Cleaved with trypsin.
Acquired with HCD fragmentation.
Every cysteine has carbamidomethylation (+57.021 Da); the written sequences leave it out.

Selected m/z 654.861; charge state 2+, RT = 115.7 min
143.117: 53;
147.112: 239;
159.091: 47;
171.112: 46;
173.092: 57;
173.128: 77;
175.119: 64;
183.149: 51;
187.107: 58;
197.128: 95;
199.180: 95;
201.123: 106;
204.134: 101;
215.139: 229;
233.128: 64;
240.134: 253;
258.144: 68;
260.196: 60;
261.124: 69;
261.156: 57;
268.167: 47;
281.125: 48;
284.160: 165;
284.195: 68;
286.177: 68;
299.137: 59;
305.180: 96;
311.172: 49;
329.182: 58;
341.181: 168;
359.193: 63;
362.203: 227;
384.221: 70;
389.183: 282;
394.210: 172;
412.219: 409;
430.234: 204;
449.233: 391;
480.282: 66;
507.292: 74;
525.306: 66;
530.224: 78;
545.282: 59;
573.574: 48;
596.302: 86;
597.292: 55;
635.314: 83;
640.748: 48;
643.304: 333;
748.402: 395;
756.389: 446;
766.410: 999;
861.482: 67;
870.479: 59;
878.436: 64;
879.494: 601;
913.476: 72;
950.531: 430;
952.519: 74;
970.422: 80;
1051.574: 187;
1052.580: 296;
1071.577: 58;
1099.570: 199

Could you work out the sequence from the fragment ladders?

Taking the precursor at m/z 654.861 with its charge of 2+, we get a neutral mass of 1307.707 Da.

From the C-terminus, the y series, with water plus one proton (19.018) as its origin:
y1 147.112: +128.094 = K
y2 204.134: +57.022 = G
y3 305.180: +101.046 = T
y4 362.203: +57.023 = G
y5 449.233: +87.030 = S
y6 596.302: +147.069 = F
y8 766.410: +170.108 = perhaps A + V, or G + L/I (order unknown)
y9 879.494: +113.084 = L/I
y10 950.531: +71.037 = A
y11 1051.574: +101.043 = T
Remainder from the last y ion to MH+: 257.14 = perhaps E + K, or R + T (order unknown)

Take a proton (1.007) as the start and read the b series from the N-terminus:
b 258.144: +257.137 = perhaps E + K, or R + T (order unknown)
b 359.193: +101.049 = T
b 430.234: +71.041 = A

That gives [257.137]TAL[170.108]FSGTGK; these steps do not settle the rest. Any L could be I.

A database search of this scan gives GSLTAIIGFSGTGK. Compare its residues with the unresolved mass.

Gap 257.137 -> GSL (257.138)
Gap 170.108 -> IG (170.106)
Peptide mass: 1307.709 Da (calculated).

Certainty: 0.99
Explained peaks:
143.12: IG-CO internal
147.11: y1
171.11: IG internal
173.09: TA internal
173.13: SL-CO internal
187.11: y2-NH3
197.13: LT-H2O internal
201.12: SL internal
204.13: y2
215.14: LT internal
240.13: b3-H2O
258.14: b3
268.17: LTA-H2O internal
284.20: IIG internal
286.18: LTA internal
305.18: y3
341.18: b4-H2O
359.19: b4
362.20: y4
412.22: b5-H2O
430.23: b5
449.23: y5
525.31: b6-H2O
596.30: y6
635.31: y7-H2O
748.40: y8-H2O
766.41: y8
861.48: y9-H2O
879.49: y9
950.53: y10
1051.57: y11